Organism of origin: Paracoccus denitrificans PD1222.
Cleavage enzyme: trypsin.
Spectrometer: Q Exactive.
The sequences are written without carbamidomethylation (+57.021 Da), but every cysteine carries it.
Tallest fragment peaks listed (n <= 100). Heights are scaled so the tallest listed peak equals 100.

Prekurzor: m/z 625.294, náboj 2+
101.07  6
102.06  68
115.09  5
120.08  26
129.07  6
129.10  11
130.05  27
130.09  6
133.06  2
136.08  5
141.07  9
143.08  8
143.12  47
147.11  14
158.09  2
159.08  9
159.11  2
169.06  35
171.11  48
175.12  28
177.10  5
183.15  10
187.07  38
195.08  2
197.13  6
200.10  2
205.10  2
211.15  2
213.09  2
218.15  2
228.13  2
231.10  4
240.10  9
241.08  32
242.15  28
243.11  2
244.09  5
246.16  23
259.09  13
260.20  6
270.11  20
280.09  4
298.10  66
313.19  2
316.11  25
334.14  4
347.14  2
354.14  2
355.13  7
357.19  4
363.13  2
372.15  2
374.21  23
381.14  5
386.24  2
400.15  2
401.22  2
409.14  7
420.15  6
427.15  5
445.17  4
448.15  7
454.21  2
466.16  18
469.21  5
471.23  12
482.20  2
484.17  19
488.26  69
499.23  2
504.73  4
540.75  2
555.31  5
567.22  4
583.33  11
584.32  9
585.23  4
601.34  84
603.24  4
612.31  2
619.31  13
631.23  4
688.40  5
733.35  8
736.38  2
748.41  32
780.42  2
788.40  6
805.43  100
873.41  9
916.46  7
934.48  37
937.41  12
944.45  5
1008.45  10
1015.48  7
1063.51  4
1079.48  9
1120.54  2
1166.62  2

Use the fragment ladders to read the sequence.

The neutral mass calculated from the precursor m/z 625.294 and charge 2+ is 1248.573 Da.

Reading the y ions from the C-terminus, with water plus a proton (19.018) as the start:
y1 175.12: +156.10 = R
y2 246.16: +71.04 = A
y3 374.21: +128.05 = Q
y4 488.26: +114.05 = N
y5 601.34: +113.08 = L/I
y6 748.41: +147.07 = F
y7 805.43: +57.02 = G
y8 934.48: +129.05 = E
y9 1063.51: +129.03 = E
y10 1120.54: +57.03 = G
The whole peptide (MH+) lies 129.04 above the last y ion, matching E

Starting from a proton (1.007), the b series reads from the N-terminus:
b(n) 187.07: +186.06 = a gap that could be W, or A + D, or E + G
b(n) 316.11: +129.04 = E

The peptide in the match is EGEEGFLNQAR, at 1248.573 Da by calculation. Note that the steps do not separate L from I.

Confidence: 99%
What each peak is: y7 at 805.43 | y5 at 601.34 | y4 at 488.26 | a1 at 102.06 | b3-H2O at 298.10 | b2 at 187.07 | y8 at 934.48 | b2-H2O at 169.06 | internal EE-H2O at 241.08 | y6 at 748.41 | y1 at 175.12 | Imm-F at 120.08 | b3 at 316.11 | y2 at 246.16 | y3 at 374.21 | b5-H2O at 484.17 | internal EE at 259.09 | y4-NH3 at 471.23 | a2 at 159.08 | y5-NH3 at 584.32 | y8-H2O at 916.46 | y7-NH3 at 788.40 | Imm-Q at 101.07 | internal GF-CO at 177.10 | b4-H2O at 427.15 | internal EGF at 334.14 | b6-H2O at 631.23 | internal EE-CO at 231.10 | y9 at 1063.51 | y3-NH3 at 357.19 | internal LN at 228.13 | internal NQ at 243.11 | internal QA at 200.10 | internal GF at 205.10 | y10 at 1120.54 | y1-NH3 at 158.09